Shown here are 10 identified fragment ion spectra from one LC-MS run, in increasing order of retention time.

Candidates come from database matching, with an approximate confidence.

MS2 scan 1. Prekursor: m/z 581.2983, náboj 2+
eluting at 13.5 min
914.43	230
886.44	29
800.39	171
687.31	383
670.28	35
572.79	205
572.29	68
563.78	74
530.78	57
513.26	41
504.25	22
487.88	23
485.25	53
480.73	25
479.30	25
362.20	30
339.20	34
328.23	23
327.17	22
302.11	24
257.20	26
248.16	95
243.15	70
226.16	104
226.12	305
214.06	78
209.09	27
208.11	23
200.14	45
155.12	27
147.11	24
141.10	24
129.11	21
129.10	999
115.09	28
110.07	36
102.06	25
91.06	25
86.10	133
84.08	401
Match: REAQSDLNKT
Certainty: 90%
Other possibilities: nothing close
Theoretical neutral mass: 1160.5786 Da; Precursor error: +3.0 ppm; Intensity explained: 46%; Cleavages seen: 4 of 9; Precursor neutral mass: 1160.582 Da
Annotated peaks: immonium K-NH3 (84.08), b6 (687.31), b8 (914.43), parent-NH3 2+ (572.79), b7 (800.39), immonium L/I (86.10), y2 (248.16), parent-H2O 2+ (572.29), b4 (485.25), b9-NH3 2+ (513.26), b6-NH3 (670.28), y3 (362.20), a8 (886.44), y1-H2O (102.06)

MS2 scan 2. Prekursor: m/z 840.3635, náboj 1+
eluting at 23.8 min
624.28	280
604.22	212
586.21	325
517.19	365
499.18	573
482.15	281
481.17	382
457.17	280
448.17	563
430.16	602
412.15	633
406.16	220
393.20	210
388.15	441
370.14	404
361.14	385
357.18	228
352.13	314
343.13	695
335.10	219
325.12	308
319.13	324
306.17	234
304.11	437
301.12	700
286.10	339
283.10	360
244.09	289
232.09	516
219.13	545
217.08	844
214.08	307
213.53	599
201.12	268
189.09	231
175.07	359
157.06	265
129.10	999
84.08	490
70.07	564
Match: SESGSSSSL
Certainty: 98%
Other possibilities: nothing close
Theoretical neutral mass: 839.3509 Da; Precursor error: +6.4 ppm; Intensity explained: 42%; Cleavages seen: 6 of 8; Precursor neutral mass: 839.356 Da
Annotated peaks: b2 (217.08), b4-H2O (343.13), b5-H2O (430.16), b5 (448.17), y2 (219.13), int. SGS (232.09), b3 (304.11), b4 (361.14), b6-H2O (517.19), int. SGSS (319.13), int. SGS-H2O (214.08), y7 (624.28), y2-H2O (201.12), y3 (306.17), a2 (189.09), b7-H2O (604.22), y4 (393.20)

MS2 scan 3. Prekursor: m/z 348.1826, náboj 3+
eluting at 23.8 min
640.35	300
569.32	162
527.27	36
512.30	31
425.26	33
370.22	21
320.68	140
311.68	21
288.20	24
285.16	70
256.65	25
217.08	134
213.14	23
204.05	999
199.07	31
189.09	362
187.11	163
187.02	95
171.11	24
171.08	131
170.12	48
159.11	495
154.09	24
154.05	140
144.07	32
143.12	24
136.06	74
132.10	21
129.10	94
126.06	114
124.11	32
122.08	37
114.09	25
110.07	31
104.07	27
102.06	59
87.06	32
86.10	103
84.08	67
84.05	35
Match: SESVAGSHRL
Certainty: 99%
Other possibilities: nothing close
Theoretical neutral mass: 1041.5203 Da; Precursor error: +5.4 ppm; Intensity explained: 38%; Cleavages seen: 8 of 9; Precursor neutral mass: 1041.526 Da
Annotated peaks: a2 (189.09), y6 (640.35), y5 (569.32), y6 2+ (320.68), b2 (217.08), immonium L/I (86.10), y5 2+ (285.16), immonium E (102.06), immonium E-H2O (84.05), y3 (425.26), immonium H (110.07), b2-H2O (199.07), y4 (512.30), y1-H2O (114.09), y4 2+ (256.65), y2 (288.20), y3 2+ (213.14), y6-H2O 2+ (311.68), y1 (132.10), y7 2+ (370.22)

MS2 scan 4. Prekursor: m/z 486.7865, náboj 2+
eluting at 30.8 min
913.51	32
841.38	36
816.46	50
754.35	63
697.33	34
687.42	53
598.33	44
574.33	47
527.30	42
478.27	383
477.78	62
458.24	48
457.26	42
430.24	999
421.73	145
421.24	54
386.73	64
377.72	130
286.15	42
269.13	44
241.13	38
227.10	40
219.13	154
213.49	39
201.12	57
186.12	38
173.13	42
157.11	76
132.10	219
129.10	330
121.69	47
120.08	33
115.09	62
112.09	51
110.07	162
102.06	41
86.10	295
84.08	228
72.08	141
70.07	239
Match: RELGAARSL
Certainty: 98%
Other possibilities: nothing close
Theoretical neutral mass: 971.5512 Da; Precursor error: +7.4 ppm; Intensity explained: 37%; Cleavages seen: 7 of 8; Precursor neutral mass: 971.558 Da
Annotated peaks: parent-NH3 2+ (478.27), immonium L/I (86.10), y1 (132.10), y2 (219.13), b7 2+ (377.72), parent-H2O 2+ (477.78), y2-H2O (201.12), b8 2+ (421.24), y7 (687.42), immonium R-NH3 (112.09), y8 (816.46), y6 (574.33), b6 (598.33), b2-NH3 (269.13), b2 (286.15), b5 (527.30), immonium E (102.06)

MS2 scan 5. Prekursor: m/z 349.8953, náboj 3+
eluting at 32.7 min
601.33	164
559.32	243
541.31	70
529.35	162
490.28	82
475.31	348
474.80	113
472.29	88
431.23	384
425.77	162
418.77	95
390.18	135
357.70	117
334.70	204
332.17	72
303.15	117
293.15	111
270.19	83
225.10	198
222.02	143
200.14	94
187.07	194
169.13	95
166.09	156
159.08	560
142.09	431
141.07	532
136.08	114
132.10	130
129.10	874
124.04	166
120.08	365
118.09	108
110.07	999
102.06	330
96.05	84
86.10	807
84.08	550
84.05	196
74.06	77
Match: RLYGKLAKV
Certainty: 90%
Other possibilities: nothing close
Theoretical neutral mass: 1046.6600 Da; Precursor error: +3.8 ppm; Intensity explained: 18%; Cleavages seen: 3 of 8; Precursor neutral mass: 1046.664 Da
Annotated peaks: immonium L/I (86.10), immonium K-NH3 (84.08), immonium Y (136.08), y1 (118.09), b2 (270.19), b4 (490.28)

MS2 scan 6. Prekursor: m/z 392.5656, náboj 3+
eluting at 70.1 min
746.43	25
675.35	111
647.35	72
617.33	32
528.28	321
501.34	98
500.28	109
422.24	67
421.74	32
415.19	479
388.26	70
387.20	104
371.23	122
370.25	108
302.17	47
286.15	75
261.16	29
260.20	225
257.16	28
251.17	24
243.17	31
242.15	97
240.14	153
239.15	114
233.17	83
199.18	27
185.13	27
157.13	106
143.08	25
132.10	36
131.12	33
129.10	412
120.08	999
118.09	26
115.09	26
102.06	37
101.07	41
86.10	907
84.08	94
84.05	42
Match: REELFIQKL
Certainty: 99%
Other possibilities: nothing close
Theoretical neutral mass: 1174.6710 Da; Precursor error: +3.4 ppm; Intensity explained: 79%; Cleavages seen: 7 of 8; Precursor neutral mass: 1174.675 Da
Annotated peaks: immonium F (120.08), immonium L/I (86.10), b3 (415.19), b4 (528.28), y2 (260.20), y3-NH3 (371.23), b5 (675.35), a4 (500.28), y3-H2O (370.25), a3 (387.20), y4 (501.34), int. IQ (242.15), immonium K-NH3 (84.08), int. LF-CO (233.17), b2 (286.15), a5 (647.35), y3 (388.26), immonium E-H2O (84.05), immonium Q (101.07), immonium E (102.06), y1 (132.10), y2-NH3 (243.17), int. LF (261.16), int. QK (257.16), y4 2+ (251.17)

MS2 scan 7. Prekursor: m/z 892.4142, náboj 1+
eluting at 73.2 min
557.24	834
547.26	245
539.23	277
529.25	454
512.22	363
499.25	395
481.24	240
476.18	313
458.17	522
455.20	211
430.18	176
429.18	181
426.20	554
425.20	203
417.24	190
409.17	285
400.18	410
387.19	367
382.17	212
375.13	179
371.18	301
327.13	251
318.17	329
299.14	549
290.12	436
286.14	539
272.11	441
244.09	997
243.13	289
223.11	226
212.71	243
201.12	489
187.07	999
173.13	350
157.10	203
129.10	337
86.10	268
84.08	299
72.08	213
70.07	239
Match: GEGMTVGEL
Certainty: 99%
Other possibilities: nothing close
Theoretical neutral mass: 891.4008 Da; Precursor error: +6.9 ppm; Intensity explained: 47%; Cleavages seen: 5 of 8; Precursor neutral mass: 891.407 Da
Annotated peaks: b2 (187.07), b3 (244.09), b6-H2O (557.24), int. VGE (286.14), b5-H2O (458.17), int. GMT-H2O (272.11), int. GMT (290.12), int. TVGE (387.19), y3 (318.17), b5 (476.18), y2-H2O (243.13), immonium L/I (86.10), immonium V (72.08), y4 (417.24), b4 (375.13)

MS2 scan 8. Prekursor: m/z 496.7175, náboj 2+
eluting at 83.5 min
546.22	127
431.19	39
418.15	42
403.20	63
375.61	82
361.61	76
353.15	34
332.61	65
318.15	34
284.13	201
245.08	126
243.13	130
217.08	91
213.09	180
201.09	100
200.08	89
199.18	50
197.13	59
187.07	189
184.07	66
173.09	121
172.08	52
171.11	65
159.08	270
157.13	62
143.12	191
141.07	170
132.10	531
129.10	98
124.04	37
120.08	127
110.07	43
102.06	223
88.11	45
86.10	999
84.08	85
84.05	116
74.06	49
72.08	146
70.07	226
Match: GEPDAFDEL
Certainty: 85%
Other possibilities: other 15%
Theoretical neutral mass: 991.4135 Da; Precursor error: +7.0 ppm; Intensity explained: 65%; Cleavages seen: 3 of 8; Precursor neutral mass: 991.420 Da
Annotated peaks: immonium L/I (86.10), y1 (132.10), a2 (159.08), immonium P (70.07), immonium E (102.06), b3 (284.13), b2 (187.07), int. PD (213.09), y2-H2O (243.13), int. PDAFD (546.22), immonium F (120.08), int. DE (245.08), immonium E-H2O (84.05), int. DE-CO (217.08), int. PDAF (431.19)

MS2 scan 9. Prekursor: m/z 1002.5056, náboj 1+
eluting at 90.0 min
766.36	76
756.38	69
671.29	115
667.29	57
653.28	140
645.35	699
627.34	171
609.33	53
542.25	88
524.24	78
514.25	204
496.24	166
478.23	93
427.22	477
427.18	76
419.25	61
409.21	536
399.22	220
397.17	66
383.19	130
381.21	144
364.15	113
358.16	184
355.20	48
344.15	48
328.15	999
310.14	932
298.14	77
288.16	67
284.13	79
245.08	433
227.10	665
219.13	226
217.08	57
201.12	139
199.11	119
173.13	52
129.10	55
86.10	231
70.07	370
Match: DEIPETVSL
Certainty: 99%
Other possibilities: nothing close
Theoretical neutral mass: 1001.4917 Da; Precursor error: +6.6 ppm; Intensity explained: 63%; Cleavages seen: 4 of 8; Precursor neutral mass: 1001.498 Da
Annotated peaks: int. PET (328.15), int. PET-H2O (310.14), y6 (645.35), int. PETV (427.22), b2 (245.08), immonium P (70.07), immonium L/I (86.10), y2 (219.13), int. PETVS (514.25), b3 (358.16), y6-H2O (627.34), y2-H2O (201.12), b7-H2O (766.36), int. TVS (288.16), y4 (419.25), b6-H2O (667.29), a2 (217.08)

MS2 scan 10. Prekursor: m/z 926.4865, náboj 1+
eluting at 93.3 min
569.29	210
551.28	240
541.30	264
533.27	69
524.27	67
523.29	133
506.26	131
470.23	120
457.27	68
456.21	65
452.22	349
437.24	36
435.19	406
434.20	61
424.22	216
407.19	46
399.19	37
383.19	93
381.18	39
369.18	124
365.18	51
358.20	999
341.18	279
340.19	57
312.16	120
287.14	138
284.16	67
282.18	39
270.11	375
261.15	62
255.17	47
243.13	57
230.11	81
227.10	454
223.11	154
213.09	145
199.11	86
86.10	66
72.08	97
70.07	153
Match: SLGPDVPEL
Certainty: 90%
Other possibilities: nothing close
Theoretical neutral mass: 925.4757 Da; Precursor error: +3.8 ppm; Intensity explained: 55%; Cleavages seen: 3 of 8; Precursor neutral mass: 925.479 Da
Annotated peaks: y3 (358.20), int. GPD (270.11), b5-H2O (452.22), a6 (541.30), b6-H2O (551.28), b6 (569.29), immonium P (70.07), int. GPDV (369.18), int. PDV (312.16), b5 (470.23), immonium V (72.08), int. LGPD (383.19), y4 (457.27), immonium L/I (86.10), y2 (261.15), y2-H2O (243.13), y3-H2O (340.19)

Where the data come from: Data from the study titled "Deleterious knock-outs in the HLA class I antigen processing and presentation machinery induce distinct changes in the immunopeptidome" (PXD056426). The biological source of the sample is Homo sapiens. The study examines how knocking out single genes of the HLA class I antigen processing and presentation machinery (B2M, TAP1, TAP2, TAPBP, IRF2, PDIA3, ERAP1, GANAB, SPPL3, CANX, CALR) in isogenic HAP1 cells changes the presented immunopeptidome compared with wild type cells. Three biological replicates per clone were immunoprecipitated for HLA-I peptides and measured by DDA and DIA, alongside shotgun proteomics. The sample: strain: HAP1; material: cultured cells; extract: HLA class I immunopeptides (W6/32 immunoprecipitation). No protease step here; the peptides were measured undigested. Measured on Q Exactive HF (HCD).